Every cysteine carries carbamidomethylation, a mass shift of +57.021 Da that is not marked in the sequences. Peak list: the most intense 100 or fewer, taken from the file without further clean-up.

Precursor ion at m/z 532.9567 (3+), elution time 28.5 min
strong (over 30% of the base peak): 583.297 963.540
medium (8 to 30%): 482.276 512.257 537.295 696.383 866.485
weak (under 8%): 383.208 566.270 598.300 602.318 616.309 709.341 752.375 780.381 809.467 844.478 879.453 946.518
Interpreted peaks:
y4	512.257
y5 +A	583.297
y6 +L	696.383
y7 +L	809.467
y8 +G	866.485
y9 +P	963.540
y9 2+	482.276
y5-NH3	566.270
y9-NH3	946.518
y10-H2O 2+	537.295
b6-H2O	616.309
Call: GTTVFQPGLLAEAHR
ID confidence: 99%
Formula: C71H113N21O21 | Theoretical neutral mass: 1595.8420 Da | Observed mass: 1595.848 Da

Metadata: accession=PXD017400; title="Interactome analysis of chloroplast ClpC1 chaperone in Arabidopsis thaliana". The sample was obtained from Arabidopsis thaliana. Conditions of this sample: material: rosette leaf, StrepTactin affinity eluate. enzyme=trypsin. Spectra from Q Exactive.